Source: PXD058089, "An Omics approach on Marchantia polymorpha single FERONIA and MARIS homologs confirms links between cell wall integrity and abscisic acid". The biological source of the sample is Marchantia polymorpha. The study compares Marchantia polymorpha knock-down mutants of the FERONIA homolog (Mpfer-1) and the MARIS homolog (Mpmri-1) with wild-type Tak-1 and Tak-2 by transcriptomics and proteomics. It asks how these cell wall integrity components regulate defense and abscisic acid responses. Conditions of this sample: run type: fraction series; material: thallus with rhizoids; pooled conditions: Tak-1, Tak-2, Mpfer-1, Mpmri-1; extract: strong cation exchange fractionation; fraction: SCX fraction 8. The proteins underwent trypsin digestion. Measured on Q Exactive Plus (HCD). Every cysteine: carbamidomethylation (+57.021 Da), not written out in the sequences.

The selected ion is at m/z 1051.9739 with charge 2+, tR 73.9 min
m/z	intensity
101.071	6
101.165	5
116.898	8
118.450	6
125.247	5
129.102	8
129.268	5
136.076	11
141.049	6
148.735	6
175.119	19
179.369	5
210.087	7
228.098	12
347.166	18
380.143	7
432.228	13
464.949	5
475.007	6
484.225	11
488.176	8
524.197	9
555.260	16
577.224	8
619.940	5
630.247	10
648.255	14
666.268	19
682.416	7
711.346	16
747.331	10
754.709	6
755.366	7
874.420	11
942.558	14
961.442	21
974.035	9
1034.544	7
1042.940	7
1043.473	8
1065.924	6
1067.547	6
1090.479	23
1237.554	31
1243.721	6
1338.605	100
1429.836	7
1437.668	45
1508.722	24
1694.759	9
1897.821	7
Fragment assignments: y1 at 175.119, y3 at 347.166, y4 at 484.225, y5 at 555.260, y7 at 711.346, y8 at 874.420, y9 at 961.442, y10 at 1090.479, y11 at 1237.554, y12 at 1338.605, y13 at 1437.668, y14 at 1508.722, y16 at 1694.759, b5 at 524.197, b7 at 666.268, b3-H2O at 228.098, b6-H2O at 577.224, b7-H2O at 648.255, b8-H2O at 747.331, p-NH3^2+ at 1043.473, int TYD at 380.143, Imm-Y at 136.076
Candidate: GSTYDAAVTFESYGVAHGDR, 0.99
Calculated monoisotopic mass: 2101.9341 Da | Precursor error: -0.4 ppm | Intensity explained: 69% | Neutral mass: 2101.933 Da | Residues whose order the peaks leave open: G1-Y4, G14-V15, G18-D19